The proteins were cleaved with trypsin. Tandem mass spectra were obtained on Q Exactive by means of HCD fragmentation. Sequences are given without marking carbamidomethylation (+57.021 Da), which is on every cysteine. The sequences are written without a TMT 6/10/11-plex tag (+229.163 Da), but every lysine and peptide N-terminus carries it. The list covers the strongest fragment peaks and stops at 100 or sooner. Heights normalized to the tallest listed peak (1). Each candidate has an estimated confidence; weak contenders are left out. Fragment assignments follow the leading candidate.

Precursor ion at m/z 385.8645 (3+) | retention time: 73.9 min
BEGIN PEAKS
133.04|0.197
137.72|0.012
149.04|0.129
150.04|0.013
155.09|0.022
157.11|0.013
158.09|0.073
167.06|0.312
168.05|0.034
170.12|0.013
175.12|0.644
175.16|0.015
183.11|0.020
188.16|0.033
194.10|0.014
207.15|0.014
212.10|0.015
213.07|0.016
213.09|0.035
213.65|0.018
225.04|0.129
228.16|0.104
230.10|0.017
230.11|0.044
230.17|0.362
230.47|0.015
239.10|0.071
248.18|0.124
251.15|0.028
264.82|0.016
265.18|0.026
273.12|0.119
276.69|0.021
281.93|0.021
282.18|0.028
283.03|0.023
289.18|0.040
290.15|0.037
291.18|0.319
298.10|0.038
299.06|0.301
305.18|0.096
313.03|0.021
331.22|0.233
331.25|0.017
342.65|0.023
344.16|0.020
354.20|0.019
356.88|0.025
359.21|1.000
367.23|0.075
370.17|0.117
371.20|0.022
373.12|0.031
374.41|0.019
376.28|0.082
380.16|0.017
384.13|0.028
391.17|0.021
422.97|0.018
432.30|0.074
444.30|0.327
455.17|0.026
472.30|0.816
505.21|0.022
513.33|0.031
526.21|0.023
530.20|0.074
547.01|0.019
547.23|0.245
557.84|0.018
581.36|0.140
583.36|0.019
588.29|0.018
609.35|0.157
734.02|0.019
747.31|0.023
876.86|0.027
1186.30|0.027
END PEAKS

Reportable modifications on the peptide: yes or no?
Modifications to report: none.

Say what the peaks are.
175.12 y1+ +R | 290.15 y2+ +D | 194.10 y3++ +P | 547.23 y4+ +C | 342.65 y5++ +H | 359.21 b1+ +E | 472.30 b2+ +L | 609.35 b3+ +H | 305.18 b3++ | 157.11 y1-H2O+ | 158.09 y1-NH3+ | 273.12 y2-NH3+ | 370.17 y3-NH3+ | 530.20 y4-NH3+ | 331.22 a1+ | 444.30 a2+ | 581.36 a3+ | 213.09 int. PD | 251.15 int. LH | 298.10 int. HC | 373.12 int. CPD | 133.04 imm. C(cam) | 230.17 cleaved tag

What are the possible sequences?
- ELHCPDR (99%)

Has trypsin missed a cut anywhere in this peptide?
No site was missed.